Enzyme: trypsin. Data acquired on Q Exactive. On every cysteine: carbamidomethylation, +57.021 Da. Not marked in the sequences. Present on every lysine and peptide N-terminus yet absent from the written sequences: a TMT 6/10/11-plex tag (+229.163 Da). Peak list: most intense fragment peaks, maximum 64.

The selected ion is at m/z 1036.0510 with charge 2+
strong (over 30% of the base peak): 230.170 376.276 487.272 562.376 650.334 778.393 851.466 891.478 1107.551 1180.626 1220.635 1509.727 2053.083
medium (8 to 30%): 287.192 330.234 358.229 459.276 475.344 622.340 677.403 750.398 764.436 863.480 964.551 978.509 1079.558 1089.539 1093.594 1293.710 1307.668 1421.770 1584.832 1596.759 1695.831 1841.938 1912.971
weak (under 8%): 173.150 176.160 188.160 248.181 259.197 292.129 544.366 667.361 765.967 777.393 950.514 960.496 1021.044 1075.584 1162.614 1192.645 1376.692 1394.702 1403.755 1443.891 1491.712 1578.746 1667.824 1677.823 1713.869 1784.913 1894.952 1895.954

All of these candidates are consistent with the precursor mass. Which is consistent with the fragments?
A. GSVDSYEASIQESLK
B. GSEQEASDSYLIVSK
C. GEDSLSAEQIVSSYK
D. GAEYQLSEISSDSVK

Choice D (GAEYQLSEISSDSVK). Counting the matched b and y ions gives 4 for A, 6 for B, 4 for C and 28 for D.

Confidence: very high
Fragment ions:
562.38,y3
778.39,b5
230.17,intact tag
376.28,y1
487.27,b3
1107.55,b8
851.47,y6
1180.63,y9
1509.73,b12
891.48,b6
650.33,b4
1220.64,b9
1293.71,y10
964.55,y7
978.51,b7
750.40,a5
358.23,b2
764.44,y5
1584.83,y12
1093.59,y8
459.28,a3
677.40,y4
475.34,y2
287.19,b1
330.23,a2
622.34,a4
1421.77,y11
1307.67,b10
1596.76,b13
1695.83,b14
1089.54,b8-H2O
863.48,a6
1079.56,a8
1713.87,y13
1491.71,b12-H2O
1677.82,b14-H2O
1162.61,y9-H2O
960.50,b7-H2O
1192.65,a9
1578.75,b13-H2O
950.51,a7
259.20,a1
1394.70,b11
292.13,int(YQ)
1667.82,a14
1075.58,y8-H2O
1784.91,y14
1376.69,b11-H2O
1403.76,y11-H2O
544.37,y3-H2O